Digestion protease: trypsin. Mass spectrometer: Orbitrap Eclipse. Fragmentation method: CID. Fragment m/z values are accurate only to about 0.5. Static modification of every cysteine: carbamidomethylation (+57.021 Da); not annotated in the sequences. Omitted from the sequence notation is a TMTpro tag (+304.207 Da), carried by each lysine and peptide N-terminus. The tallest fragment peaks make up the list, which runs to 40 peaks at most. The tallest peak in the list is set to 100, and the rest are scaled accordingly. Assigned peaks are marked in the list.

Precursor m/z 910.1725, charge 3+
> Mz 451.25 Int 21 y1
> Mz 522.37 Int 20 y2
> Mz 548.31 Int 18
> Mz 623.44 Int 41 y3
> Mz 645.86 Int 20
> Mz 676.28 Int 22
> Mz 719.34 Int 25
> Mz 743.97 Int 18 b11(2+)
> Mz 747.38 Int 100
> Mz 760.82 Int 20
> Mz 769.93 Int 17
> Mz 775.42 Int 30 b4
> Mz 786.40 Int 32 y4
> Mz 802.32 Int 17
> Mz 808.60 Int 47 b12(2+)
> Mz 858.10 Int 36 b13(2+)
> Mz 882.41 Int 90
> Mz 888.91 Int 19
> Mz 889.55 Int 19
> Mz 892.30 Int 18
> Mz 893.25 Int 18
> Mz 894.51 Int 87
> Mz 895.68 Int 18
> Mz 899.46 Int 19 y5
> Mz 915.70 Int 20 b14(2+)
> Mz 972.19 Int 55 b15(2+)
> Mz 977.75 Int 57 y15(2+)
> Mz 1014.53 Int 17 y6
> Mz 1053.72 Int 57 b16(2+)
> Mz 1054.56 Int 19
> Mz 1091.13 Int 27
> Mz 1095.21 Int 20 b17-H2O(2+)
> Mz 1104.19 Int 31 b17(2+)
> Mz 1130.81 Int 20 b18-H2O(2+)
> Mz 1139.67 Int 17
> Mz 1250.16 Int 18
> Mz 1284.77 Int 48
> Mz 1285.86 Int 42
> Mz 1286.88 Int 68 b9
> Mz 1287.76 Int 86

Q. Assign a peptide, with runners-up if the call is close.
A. EILDSRGNPTVEVDLYTAK
Match confidence: firm
Alternatives: none found